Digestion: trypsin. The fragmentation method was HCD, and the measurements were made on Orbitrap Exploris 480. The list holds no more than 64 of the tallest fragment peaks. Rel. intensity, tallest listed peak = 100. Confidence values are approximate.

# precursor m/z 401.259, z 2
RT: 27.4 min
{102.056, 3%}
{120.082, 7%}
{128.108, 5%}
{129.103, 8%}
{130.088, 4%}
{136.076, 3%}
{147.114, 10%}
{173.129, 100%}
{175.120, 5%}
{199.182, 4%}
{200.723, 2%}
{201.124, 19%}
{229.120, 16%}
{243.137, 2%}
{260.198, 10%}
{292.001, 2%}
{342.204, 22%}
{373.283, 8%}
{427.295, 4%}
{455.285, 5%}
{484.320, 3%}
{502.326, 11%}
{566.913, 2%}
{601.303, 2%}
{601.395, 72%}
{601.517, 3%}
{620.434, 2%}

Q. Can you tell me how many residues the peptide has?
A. It has 7 residues.

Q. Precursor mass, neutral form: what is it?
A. 800.503 Da, from (m/z − 1.00728) × 2.

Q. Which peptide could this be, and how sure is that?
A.
- SIVELIK (0.98)

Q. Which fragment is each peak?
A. immonium E at 102.056, y1-H2O at 129.103, y1-NH3 at 130.088, y1 at 147.114, a2 at 173.129, b2 at 201.124, int VE at 229.120, int EL at 243.137, y2 at 260.198, int IVE at 342.204, y3 at 373.283, int IVEL at 455.285, y4-H2O at 484.320, y4 at 502.326, y5 at 601.395

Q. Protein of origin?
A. Coenzyme F420 hydrogenase/dehydrogenase, beta subunit C terminus (SAMN02745218_02310, A0A1M5BUJ9, Desulfofundulus australicus), residues 82 to 88; number of other genes with the same peptide: 2.

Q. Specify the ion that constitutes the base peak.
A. The ion observed at m/z 173.129 is a2. It represents the first 2 residues (SI), charge 1+, minus CO.

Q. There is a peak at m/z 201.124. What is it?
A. The peak at m/z 201.124 is assigned to b2, which represents the first 2 residues (SI), charge 1+.

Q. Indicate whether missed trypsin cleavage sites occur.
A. It has none.